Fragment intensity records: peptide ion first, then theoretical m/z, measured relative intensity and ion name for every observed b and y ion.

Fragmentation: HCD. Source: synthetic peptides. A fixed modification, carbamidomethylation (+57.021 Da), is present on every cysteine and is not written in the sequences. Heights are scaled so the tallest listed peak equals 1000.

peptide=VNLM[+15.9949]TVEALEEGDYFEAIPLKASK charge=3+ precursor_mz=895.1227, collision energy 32
(147.113, 33) (y1)
(214.119, 397) (b2)
(234.145, 57) (y2)
(305.182, 135) (y3)
(327.203, 157) (b3)
(433.277, 88) (y4)
(474.238, 53) (b4)
(546.361, 18) (y5)
(552.327, 18) (y10++)
(575.286, 18) (b5)
(633.858, 13) (y11++)
(643.414, 1000) (y6)
(674.354, 35) (b6)
(756.498, 125) (y7)
(784.404, 17) (y14++)
(803.397, 19) (b7)
(827.535, 144) (y8)
(848.925, 53) (y15++)
(874.434, 53) (b8)
(905.467, 19) (y16++)
(940.986, 29) (y17++)
(956.578, 145) (y9)
(987.518, 32) (b9)
(1005.507, 80) (y18++)
(1055.041, 42) (y19++)
(1103.646, 164) (y10)
(1105.565, 56) (y20++)
(1266.709, 76) (y11)
(1381.736, 18) (y12)
(1417.651, 13) (b13)
(1438.758, 90) (y13)
(1567.800, 46) (y14)
(1696.843, 37) (y15)

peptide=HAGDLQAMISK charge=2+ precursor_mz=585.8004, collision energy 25
(147.113, 155) (y1)
(209.103, 1000) (b2)
(234.145, 504) (y2)
(266.125, 33) (b3)
(311.651, 6) (b6++)
(347.169, 97) (b7++)
(347.229, 159) (y3)
(381.152, 172) (b4)
(412.690, 105) (b8++)
(469.232, 67) (b9++)
(478.269, 78) (y4)
(494.236, 60) (b5)
(512.748, 61) (b10++)
(549.307, 84) (y5)
(622.294, 96) (b6)
(677.365, 61) (y6)
(693.331, 216) (b7)
(790.449, 145) (y7)
(824.372, 366) (b8)
(905.476, 39) (y8)
(937.456, 360) (b9)
(962.498, 913) (y9)
(1024.488, 101) (b10)
(1033.535, 446) (y10)

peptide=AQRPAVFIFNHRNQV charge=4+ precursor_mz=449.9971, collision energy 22
(118.086, 43) (y1)
(178.606, 21) (b3++)
(200.103, 38) (b2)
(262.651, 108) (b5++)
(312.185, 135) (b6++)
(327.178, 18) (y5++)
(343.186, 15) (y8+++)
(356.204, 43) (b3)
(384.199, 26) (y6++)
(385.719, 58) (b7++)
(392.209, 177) (y9+++)
(425.232, 33) (y10+++)
(453.257, 11) (b4)
(457.733, 235) (y7++)
(481.261, 30) (y12+++)
(514.275, 384) (y8++)
(515.795, 8) (b9++)
(516.289, 23) (y4)
(524.294, 394) (b5)
(533.295, 350) (y13+++)
(560.634, 27) (b14+++)
(575.981, 426) (y14+++)
(587.809, 1000) (y9++)
(623.362, 216) (b6)
(637.344, 124) (y10++)
(653.348, 23) (y5)
(672.862, 34) (y11++)
(721.389, 13) (y12++)
(767.391, 26) (y6)
(770.431, 41) (b7)
(914.459, 25) (y7)

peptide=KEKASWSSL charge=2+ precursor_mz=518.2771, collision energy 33
(132.102, 521) (y1)
(219.134, 1000) (y2)
(258.145, 103) (b2)
(306.166, 120) (y3)
(365.698, 45) (b6++)
(386.240, 72) (b3)
(409.214, 61) (b7++)
(452.730, 65) (b8++)
(457.277, 103) (b4)
(492.245, 60) (y4)
(544.309, 173) (b5)
(579.277, 37) (y5)
(650.314, 17) (y6)
(730.388, 309) (b6)
(778.409, 143) (y7)
(817.420, 393) (b7)
(904.452, 184) (b8)
(907.452, 159) (y8)

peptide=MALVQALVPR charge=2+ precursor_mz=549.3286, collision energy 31
(175.119, 42) (y1)
(203.085, 534) (b2)
(272.172, 290) (y2)
(316.169, 545) (b3)
(342.214, 47) (y6++)
(371.240, 161) (y3)
(391.748, 23) (y7++)
(415.237, 67) (b4)
(448.290, 6) (y8++)
(483.808, 4) (y9++)
(484.324, 210) (y4)
(543.296, 13) (b5)
(555.361, 487) (y5)
(614.333, 34) (b6)
(683.420, 1000) (y6)
(727.417, 19) (b7)
(782.488, 526) (y7)
(826.486, 4) (b8)
(895.572, 254) (y8)
(966.609, 108) (y9)

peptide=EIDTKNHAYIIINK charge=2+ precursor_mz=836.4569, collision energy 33
(147.113, 268) (y1)
(243.134, 121) (b2)
(261.156, 1000) (y2)
(374.240, 343) (y3)
(459.209, 53) (b4)
(487.324, 178) (y4)
(536.757, 117) (b9++)
(593.299, 117) (b10++)
(909.442, 119) (b8)
(1072.506, 78) (b9)
(1085.610, 70) (y9)
(1185.590, 137) (b10)
(1298.674, 100) (b11)

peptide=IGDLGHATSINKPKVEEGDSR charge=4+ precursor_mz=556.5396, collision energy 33
(171.113, 103) (b2)
(175.119, 29) (y1)
(262.151, 912) (y2)
(286.140, 98) (b3)
(297.156, 33) (b6++)
(332.674, 8) (b7++)
(377.178, 9) (y3)
(383.198, 5) (b8++)
(420.218, 4) (y11+++)
(434.199, 78) (y4)
(460.228, 26) (y8++)
(486.923, 4) (y13+++)
(508.754, 246) (y9++)
(520.606, 5) (y14+++)
(540.278, 5) (b11++)
(544.285, 7) (y15+++)
(563.242, 85) (y5)
(572.801, 66) (y10++)
(589.971, 185) (y16+++)
(593.304, 20) (b6)
(604.325, 7) (b12++)
(608.978, 151) (y17+++)
(629.823, 70) (y11++)
(646.673, 209) (y18+++)
(664.341, 30) (b7)
(685.015, 147) (y19+++)
(686.365, 46) (y12++)
(692.285, 136) (y6)
(704.022, 1000) (y20+++)
(729.881, 113) (y13++)
(765.389, 18) (b8)
(780.405, 226) (y14++)
(791.353, 169) (y7)
(815.923, 307) (y15++)
(852.421, 52) (b9)
(884.453, 52) (y16++)
(912.964, 63) (y17++)
(919.448, 51) (y8)
(969.506, 7) (y18++)
(1016.501, 295) (y9)
(1079.548, 5) (b11)
(1144.596, 11) (y10)
(1258.639, 16) (y11)
(1371.723, 8) (y12)

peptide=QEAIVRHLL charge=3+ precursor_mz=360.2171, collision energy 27
(132.102, 316) (y1)
(245.186, 291) (y2)
(258.108, 34) (b2)
(269.677, 28) (y4++)
(319.211, 532) (y5++)
(329.146, 22) (b3)
(349.203, 23) (b6++)
(375.753, 550) (y6++)
(382.245, 104) (y3)
(411.271, 857) (y7++)
(417.733, 91) (b7++)
(474.275, 380) (b8++)
(475.793, 117) (y8++)
(538.346, 404) (y4)
(637.414, 1000) (y5)
(697.399, 35) (b6)
(750.498, 175) (y6)
(821.536, 60) (y7)
(834.458, 30) (b7)

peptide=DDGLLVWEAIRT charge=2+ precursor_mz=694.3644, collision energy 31
(120.066, 2) (y1)
(231.061, 169) (b2)
(276.167, 169) (y2)
(288.083, 884) (b3)
(388.208, 12) (y6++)
(389.251, 71) (y3)
(401.167, 558) (b4)
(437.743, 2) (y7++)
(460.288, 198) (y4)
(514.251, 231) (b5)
(589.330, 258) (y5)
(613.319, 61) (b6)
(775.410, 1000) (y6)
(799.398, 13) (b7)
(874.478, 761) (y7)
(928.441, 6) (b8)
(987.562, 519) (y8)
(999.478, 8) (b9)
(1100.646, 14) (y9)
(1157.668, 19) (y10)

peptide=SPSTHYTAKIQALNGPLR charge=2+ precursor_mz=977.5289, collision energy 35
(175.119, 304) (y1)
(185.092, 128) (b2)
(272.124, 50) (b3)
(373.172, 52) (b4)
(385.256, 43) (y3)
(442.277, 135) (y4)
(510.231, 310) (b5)
(556.320, 102) (y5)
(669.404, 78) (y6)
(673.294, 246) (b6)
(722.917, 96) (y13++)
(740.441, 225) (y7)
(774.342, 109) (b7)
(791.447, 279) (y14++)
(841.970, 112) (y15++)
(845.379, 68) (b8)
(868.500, 408) (y8)
(885.487, 99) (y16++)
(934.013, 135) (y17++)
(973.474, 67) (b9)
(981.584, 526) (y9)
(1109.679, 392) (y10)
(1180.716, 501) (y11)
(1214.616, 88) (b11)
(1281.764, 1000) (y12)
(1444.827, 687) (y13)
(1581.886, 158) (y14)
(1769.966, 57) (y16)

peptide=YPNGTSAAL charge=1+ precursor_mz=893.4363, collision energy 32
(261.123, 833) (b2)
(375.166, 735) (b3)
(432.188, 407) (b4)
(533.235, 624) (b5)
(691.305, 482) (b7)
(730.373, 1000) (y8)
(762.342, 550) (b8)

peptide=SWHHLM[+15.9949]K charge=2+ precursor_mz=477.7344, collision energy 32
(147.113, 506) (y1)
(272.649, 60) (y4++)
(274.119, 514) (b2)
(274.622, 14) (b4++)
(294.148, 541) (y2)
(331.164, 108) (b5++)
(341.179, 990) (y5++)
(404.682, 98) (b6++)
(407.232, 441) (y3)
(411.178, 759) (b3)
(434.218, 187) (y6++)
(544.291, 930) (y4)
(548.236, 489) (b4)
(661.320, 353) (b5)
(681.350, 1000) (y5)
(808.356, 119) (b6)

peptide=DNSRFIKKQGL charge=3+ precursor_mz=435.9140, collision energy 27
(132.102, 182) (y1)
(189.123, 93) (y2)
(230.077, 150) (b2)
(237.109, 44) (b4++)
(287.190, 85) (y5++)
(310.643, 48) (b5++)
(317.182, 49) (y3)
(343.732, 69) (y6++)
(417.266, 47) (y7++)
(445.277, 200) (y4)
(473.210, 97) (b4)
(495.316, 72) (y8++)
(538.832, 1000) (y9++)
(559.309, 137) (b9++)
(573.372, 404) (y5)
(587.820, 288) (b10++)
(595.854, 402) (y10++)
(620.279, 251) (b5)
(686.456, 43) (y6)
(733.363, 123) (b6)
(861.458, 25) (b7)